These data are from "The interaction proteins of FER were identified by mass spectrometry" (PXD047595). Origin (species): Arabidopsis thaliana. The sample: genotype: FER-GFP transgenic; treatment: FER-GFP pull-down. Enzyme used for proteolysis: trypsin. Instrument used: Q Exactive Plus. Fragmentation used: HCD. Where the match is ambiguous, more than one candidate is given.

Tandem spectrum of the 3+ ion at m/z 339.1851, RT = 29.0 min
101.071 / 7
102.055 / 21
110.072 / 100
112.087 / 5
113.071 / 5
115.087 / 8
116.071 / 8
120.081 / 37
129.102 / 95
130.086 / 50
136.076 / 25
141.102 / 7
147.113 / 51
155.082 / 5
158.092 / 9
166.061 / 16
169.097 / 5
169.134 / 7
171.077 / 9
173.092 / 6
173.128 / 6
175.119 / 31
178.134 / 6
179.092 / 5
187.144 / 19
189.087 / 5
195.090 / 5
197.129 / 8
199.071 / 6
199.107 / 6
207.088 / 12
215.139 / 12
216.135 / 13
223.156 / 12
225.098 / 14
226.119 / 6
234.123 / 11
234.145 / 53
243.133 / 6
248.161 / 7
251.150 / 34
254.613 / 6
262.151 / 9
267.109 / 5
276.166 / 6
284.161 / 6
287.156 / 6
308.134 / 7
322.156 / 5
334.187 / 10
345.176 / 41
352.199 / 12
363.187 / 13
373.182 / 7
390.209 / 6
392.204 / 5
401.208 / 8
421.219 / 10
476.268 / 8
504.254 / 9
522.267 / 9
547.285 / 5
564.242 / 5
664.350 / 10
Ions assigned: 147.11 -> y1+; 234.15 -> y2+; 363.19 -> y3+; 476.27 -> y4+; 664.35 -> y6+; 401.21 -> y7++; 215.14 -> b2+; 352.20 -> b3+; 129.10 -> y1-H2O+; 130.09 -> y1-NH3+; 216.14 -> y2-H2O+; 345.18 -> y3-H2O+; 173.09 -> y3-H2O++; 392.20 -> y7-H2O++; 197.13 -> b2-H2O+; 334.19 -> b3-H2O+; 421.22 -> b4-H2O+; 522.27 -> b5-H2O+; 187.14 -> a2+; 171.08 -> int. ST-H2O; 189.09 -> int. ST; 207.09 -> int. HS-H2O; 223.16 -> int. LH-CO; 225.10 -> int. HS; 243.13 -> int. LE; 251.15 -> int. LH; 102.06 -> imm(E); 110.07 -> imm(H)
Putative peptide: TLHSTLESK
Probability correct: 0.99
Competing matches: none in contention
Modified residues: none
Elemental formula: C43H74N12O16
Monoisotopic mass: 1014.5346 Da
Precursor error: -1.1 ppm
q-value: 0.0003
Observed mass: 1014.533 Da